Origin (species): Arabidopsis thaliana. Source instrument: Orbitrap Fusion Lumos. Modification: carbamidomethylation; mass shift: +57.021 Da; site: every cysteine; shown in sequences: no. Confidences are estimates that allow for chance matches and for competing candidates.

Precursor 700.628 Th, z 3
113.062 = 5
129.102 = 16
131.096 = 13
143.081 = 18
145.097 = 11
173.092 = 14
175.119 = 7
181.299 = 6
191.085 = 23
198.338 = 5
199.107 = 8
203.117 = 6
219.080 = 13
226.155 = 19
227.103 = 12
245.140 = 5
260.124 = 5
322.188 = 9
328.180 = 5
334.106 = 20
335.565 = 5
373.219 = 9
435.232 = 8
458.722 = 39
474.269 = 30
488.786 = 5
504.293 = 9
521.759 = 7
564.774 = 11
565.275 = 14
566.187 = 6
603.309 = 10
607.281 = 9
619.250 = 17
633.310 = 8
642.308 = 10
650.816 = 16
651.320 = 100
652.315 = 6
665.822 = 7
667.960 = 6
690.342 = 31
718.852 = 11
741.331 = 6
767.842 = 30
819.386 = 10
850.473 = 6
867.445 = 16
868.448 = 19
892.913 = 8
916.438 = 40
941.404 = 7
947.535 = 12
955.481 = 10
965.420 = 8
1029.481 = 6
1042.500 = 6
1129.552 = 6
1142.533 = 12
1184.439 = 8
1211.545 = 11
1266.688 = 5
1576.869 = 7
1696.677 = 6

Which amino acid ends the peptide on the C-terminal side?
That is arginine (R).

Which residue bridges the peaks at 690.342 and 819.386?
gap=129.044; residue=glutamate (E); residue mass=129.043

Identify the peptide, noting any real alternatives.
1. SMDMTPKS[Phospho]PEPESETPTR, 99%

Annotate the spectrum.
175.119 (y1), 191.085 (a2), 219.080 (b2), 334.106 (b3), 373.219 (y3), 458.722 (y8++), 474.269 (y4), 603.309 (y5), 619.250 (PKS[Phospho]PE internal), 690.342 (y6), 718.852 (y13-H3PO4++), 767.842 (y13++), 819.386 (y7), 916.438 (y8), 941.404 (y16++), 1142.533 (y10), 1184.439 (b10), 1211.545 (y11-H3PO4)

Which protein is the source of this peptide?
Zinc-finger homeodomain protein 9 (ZHD9, Q9LHF0), residues 6 to 23.